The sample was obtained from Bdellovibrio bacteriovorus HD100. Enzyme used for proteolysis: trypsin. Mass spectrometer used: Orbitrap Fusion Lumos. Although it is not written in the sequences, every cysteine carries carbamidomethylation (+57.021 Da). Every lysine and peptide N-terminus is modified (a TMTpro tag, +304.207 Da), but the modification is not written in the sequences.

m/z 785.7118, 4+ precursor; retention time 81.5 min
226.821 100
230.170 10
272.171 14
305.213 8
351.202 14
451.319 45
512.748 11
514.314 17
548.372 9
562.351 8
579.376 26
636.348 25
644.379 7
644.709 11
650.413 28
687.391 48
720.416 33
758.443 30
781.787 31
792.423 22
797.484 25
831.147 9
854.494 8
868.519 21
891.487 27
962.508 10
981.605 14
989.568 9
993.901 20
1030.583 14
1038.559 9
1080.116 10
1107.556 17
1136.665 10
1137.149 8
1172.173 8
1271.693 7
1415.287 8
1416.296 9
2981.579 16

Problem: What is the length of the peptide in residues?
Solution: It has 20 residues.

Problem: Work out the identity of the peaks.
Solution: [(451.319, "y1"), (579.376, "y2"), (650.413, "y3"), (797.484, "y4"), (868.519, "y5"), (981.605, "y6"), (514.314, "b7(2+)"), (1271.693, "b9"), (636.348, "b9(2+)"), (644.379, "b12(3+)"), (1030.583, "b13(2+)"), (687.391, "b13(3+)"), (1080.116, "b14(2+)"), (720.416, "b14(3+)"), (1136.665, "b15(2+)"), (1172.173, "b16(2+)"), (781.787, "b16(3+)"), (854.494, "b18(3+)"), (562.351, "y2-NH3"), (305.213, "intact tag"), (644.709, "b12(3+) iso1")]

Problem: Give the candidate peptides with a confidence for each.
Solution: LRPIAGDEDVQKEVLAFAQK
Probability correct: 0.99

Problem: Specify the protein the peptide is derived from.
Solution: Glutamate-ammonia-ligase adenylyltransferase (glnE, Q6MRB3), residues 154 to 173.

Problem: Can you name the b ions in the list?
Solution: b7, b9, b12, b13, b14, b15, b16 and b18.